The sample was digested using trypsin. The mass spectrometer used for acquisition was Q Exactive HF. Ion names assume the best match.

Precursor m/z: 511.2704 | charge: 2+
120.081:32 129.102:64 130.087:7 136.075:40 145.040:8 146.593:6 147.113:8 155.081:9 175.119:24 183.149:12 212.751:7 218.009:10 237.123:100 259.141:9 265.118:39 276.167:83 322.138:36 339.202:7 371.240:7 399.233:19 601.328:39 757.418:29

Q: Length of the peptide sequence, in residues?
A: 9 amino acid residues.

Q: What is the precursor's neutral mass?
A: 1020.526 Da, obtained as 2 × (m/z − 1.00728).

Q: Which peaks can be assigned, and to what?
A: 175.12 is y1 +R, 276.17 is y2 +T, 601.33 is y5 +PLD, 757.42 is y7 +GV, 265.12 is b2 +TY, 322.14 is b3 +G, 259.14 is y2-NH3, 237.12 is a2, 136.08 is Imm-Y

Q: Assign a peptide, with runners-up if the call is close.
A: {"TYGVPLDTR": 0.99}

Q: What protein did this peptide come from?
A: Glutaminase GtaA (ALT_2056, A0AAN6BLF8, Aspergillus lentulus), residues 607 to 615.

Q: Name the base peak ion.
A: m/z 237.123: a2, the first 2 residues (TY), charge 1+, minus CO.

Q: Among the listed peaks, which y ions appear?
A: y1, y2, y5 and y7.